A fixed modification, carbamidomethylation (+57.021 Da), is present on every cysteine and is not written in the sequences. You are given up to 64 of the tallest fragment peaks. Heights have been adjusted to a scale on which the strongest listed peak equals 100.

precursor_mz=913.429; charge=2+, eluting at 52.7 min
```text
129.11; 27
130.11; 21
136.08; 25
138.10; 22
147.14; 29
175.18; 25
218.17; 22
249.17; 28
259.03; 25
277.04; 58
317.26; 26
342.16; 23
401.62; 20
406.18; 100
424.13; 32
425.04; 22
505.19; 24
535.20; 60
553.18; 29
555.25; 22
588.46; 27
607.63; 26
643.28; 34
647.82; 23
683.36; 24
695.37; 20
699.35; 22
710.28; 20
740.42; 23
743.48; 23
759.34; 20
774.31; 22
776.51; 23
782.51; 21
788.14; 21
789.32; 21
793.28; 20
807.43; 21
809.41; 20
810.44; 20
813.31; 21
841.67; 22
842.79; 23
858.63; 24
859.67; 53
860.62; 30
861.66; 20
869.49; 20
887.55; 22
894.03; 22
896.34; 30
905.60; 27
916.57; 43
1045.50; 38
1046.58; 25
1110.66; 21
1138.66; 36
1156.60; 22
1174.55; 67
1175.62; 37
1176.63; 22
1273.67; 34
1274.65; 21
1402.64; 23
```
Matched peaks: 147.14 is y1 | 218.17 is y2 | 317.26 is y3 | 643.28 is y6 | 859.67 is y8 | 916.57 is y9 | 1045.50 is y10 | 1174.55 is y11 | 1273.67 is y12 | 1402.64 is y13 | 277.04 is b2 | 424.13 is b3 | 553.18 is b4 | 129.11 is y1-18 | 740.42 is y7-18 | 1156.60 is y11-18 | 259.03 is b2-18 | 406.18 is b3-18 | 535.20 is b4-18 | 249.17 is a2 | 860.62 is y8 13C | 1046.58 is y10 13C | 1175.62 is y11 13C | 1274.65 is y12 13C
Candidate: EFM(ox)EVEEGTN(deam)VNIVAK [high]; EFM(ox)EVEEGTNVN(deam)IVAK [very low]
The site of the modification is ambiguous.
Elemental formula: C78H124N18O30S; Matched intensity: 49%; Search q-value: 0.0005

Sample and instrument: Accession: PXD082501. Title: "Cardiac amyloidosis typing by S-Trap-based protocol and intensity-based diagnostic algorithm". This one is from Homo sapiens. The sample: material: endomyocardial biopsy, amyloid-rich microdissected area; clinical group: cardiac amyloidosis; extract: S-Trap tryptic digest. Proteolysis was carried out with trypsin. Mass spectrometer Orbitrap Fusion, fragmentation HCD. The fragment scans are low resolution (about ±0.5 m/z).